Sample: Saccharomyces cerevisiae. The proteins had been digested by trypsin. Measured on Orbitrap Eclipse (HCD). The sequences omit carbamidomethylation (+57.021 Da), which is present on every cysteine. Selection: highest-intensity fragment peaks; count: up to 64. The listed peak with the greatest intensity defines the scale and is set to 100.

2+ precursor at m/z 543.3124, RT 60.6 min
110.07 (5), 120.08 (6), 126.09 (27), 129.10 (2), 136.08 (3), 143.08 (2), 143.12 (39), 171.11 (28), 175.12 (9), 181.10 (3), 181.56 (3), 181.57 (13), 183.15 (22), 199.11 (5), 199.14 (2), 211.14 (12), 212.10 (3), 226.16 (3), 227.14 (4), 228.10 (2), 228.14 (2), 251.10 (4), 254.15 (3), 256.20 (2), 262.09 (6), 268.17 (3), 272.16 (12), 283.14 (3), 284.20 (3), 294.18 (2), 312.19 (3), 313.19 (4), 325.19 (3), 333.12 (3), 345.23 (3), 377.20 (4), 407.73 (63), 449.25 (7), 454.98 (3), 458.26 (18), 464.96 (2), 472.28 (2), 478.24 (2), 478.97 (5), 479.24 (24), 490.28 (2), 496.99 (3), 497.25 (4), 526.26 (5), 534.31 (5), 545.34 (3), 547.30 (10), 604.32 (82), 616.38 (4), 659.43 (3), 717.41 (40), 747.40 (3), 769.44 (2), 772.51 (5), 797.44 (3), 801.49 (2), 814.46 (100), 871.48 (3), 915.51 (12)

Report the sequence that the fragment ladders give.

The precursor at m/z 543.3124 with charge 2+ has a neutral mass of 1084.610 Da.

y series, read from the C-terminus, starting from water plus a proton (19.018):
y1 175.12: +156.10 = R
y3 377.20: +202.08 = a mass that would fit A + M, or T + T
y4 490.28: +113.08 = L/I
y5 547.30: +57.02 = G
y6 604.32: +57.02 = G
y7 717.41: +113.09 = L/I
y8 814.46: +97.05 = P
y9 915.51: +101.05 = T
From the final y ion to the full peptide (MH+): 170.11 = a mass that would fit A + V, or G + L/I

b ladder (N-terminus first), start = proton (1.007):
b2 171.11: +170.10 = a mass that would fit A + V, or G + L/I
b3 272.16: +101.05 = T

Sequence with mass gaps: [gap 170.10]TPLGGL[gap 202.08]R. L is written for L/I.

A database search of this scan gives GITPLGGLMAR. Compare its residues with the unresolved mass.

GI accounts for the 170.10 gap (calc. 170.106).
MA accounts for the 202.08 gap (calc. 202.078).
Peptide mass: 1084.606 Da (calculated).

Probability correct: 99%
Marked peaks: 143.12: a2 | 171.11: b2 | 175.12: y1 | 181.10: int(TP-H2O) | 183.15: int(PL-CO) | 199.11: int(TP) | 211.14: int(PL) | 228.14: int(LGG) | 254.15: b3-H2O | 268.17: int(PLG) | 272.16: b3 | 294.18: int(ITP-H2O) | 312.19: int(ITP) | 325.19: int(PLGG) | 377.20: y3 | 407.73: y8²⁺ | 449.25: y9-H2O²⁺ | 458.26: y9²⁺ | 490.28: y4 | 534.31: prec-H2O²⁺ | 547.30: y5 | 604.32: y6 | 717.41: y7 | 797.44: y8-NH3 | 814.46: y8 | 915.51: y9